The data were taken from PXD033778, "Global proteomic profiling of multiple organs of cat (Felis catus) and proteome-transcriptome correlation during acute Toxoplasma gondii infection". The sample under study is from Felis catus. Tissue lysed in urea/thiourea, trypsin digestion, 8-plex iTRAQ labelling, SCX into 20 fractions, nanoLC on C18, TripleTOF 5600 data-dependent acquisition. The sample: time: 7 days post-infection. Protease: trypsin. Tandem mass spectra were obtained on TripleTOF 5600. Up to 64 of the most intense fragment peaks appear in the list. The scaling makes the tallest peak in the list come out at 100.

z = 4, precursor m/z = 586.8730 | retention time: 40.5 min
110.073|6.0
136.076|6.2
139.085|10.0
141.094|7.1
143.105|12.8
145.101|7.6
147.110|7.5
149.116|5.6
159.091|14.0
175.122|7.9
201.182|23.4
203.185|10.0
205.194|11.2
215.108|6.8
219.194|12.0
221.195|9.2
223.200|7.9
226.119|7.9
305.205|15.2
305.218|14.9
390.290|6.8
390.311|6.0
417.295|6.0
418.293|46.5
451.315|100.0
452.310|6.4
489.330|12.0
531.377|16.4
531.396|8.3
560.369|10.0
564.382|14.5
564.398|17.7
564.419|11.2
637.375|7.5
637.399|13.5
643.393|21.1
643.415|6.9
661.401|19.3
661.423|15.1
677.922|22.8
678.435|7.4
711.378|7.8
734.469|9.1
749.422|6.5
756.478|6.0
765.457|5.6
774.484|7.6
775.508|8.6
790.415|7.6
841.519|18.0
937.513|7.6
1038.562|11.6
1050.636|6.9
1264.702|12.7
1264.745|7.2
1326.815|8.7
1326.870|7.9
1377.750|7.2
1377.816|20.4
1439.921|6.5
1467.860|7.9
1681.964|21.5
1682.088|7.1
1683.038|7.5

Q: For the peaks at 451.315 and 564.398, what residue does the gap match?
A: Delta = 113.083; match: leucine or isoleucine (L/I) (residue mass 113.084).

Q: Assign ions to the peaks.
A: y1 +K[iTRAQ8plex] = 451.315; y2 +I = 564.398; b1 +[iTRAQ8plex]-I = 418.293; b2 +L = 531.377; b9(2+) = 677.922; b10(2+) +L = 734.469; b12(2+) +VD = 841.519

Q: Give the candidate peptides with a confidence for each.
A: [iTRAQ8plex]-ILISLRPQELVDVIK[iTRAQ8plex]
Match probability: 99%
Not ruled out: nothing close

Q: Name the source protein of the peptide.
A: Inositol 1,4,5-trisphosphate receptor (ITPR3, A0ABI7YNJ1), residues 2013 to 2027.

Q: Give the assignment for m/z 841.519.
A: Peak m/z 841.519 -> b12(2+): the first 12 residues (ILISLRPQELVD), charge 2+.

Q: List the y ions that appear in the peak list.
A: y1 and y2.

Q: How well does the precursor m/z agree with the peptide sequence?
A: The deviation from the calculated m/z of 586.8751 is -3.7 ppm.